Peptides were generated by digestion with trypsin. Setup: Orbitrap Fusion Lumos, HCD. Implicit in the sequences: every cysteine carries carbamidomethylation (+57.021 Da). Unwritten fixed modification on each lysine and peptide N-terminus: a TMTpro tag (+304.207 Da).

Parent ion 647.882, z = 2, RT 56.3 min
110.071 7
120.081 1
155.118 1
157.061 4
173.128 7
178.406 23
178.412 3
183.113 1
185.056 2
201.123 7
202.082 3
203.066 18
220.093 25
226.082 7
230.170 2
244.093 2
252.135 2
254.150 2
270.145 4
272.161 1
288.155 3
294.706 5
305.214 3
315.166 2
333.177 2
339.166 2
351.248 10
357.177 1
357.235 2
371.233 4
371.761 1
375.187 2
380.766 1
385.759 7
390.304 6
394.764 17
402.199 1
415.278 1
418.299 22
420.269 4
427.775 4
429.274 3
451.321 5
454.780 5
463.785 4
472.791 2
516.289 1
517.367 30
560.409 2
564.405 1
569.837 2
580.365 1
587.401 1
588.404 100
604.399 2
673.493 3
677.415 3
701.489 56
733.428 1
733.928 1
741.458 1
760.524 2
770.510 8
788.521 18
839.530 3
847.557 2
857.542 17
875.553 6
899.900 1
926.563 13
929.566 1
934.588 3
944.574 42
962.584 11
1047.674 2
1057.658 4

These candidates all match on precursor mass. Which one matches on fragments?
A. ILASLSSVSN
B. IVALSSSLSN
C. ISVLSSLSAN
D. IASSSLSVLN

Candidate B: IVALSSSLSN. b and y ions matched: 2 for A, 9 for B, 2 for C and 1 for D.

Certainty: 99%
Peaks accounted for: 173.128 [int(LS-CO)]; 183.113 [int(LS-H2O)]; 201.123 [int(LS)]; 202.082 [y2-H2O]; 203.066 [y2-NH3]; 220.093 [y2]; 254.150 [int(ALS-H2O)]; 270.145 [int(LSS-H2O)]; 272.161 [int(ALS)]; 288.155 [int(LSS)]; 305.214 [cleaved tag]; 315.166 [y3-H2O]; 333.177 [y3]; 375.187 [int(LSSS)]; 390.304 [a1]; 402.199 [y4-H2O]; 418.299 [b1]; 517.367 [b2]; 560.409 [a3]; 588.404 [b3]; 673.493 [a4]; 701.489 [b4]; 760.524 [a5]; 770.510 [b5-H2O]; 788.521 [b5]; 847.557 [a6]; 857.542 [b6-H2O]; 875.553 [b6]; 934.588 [a7]; 944.574 [b7-H2O]; 962.584 [b7]; 1057.658 [b8-H2O]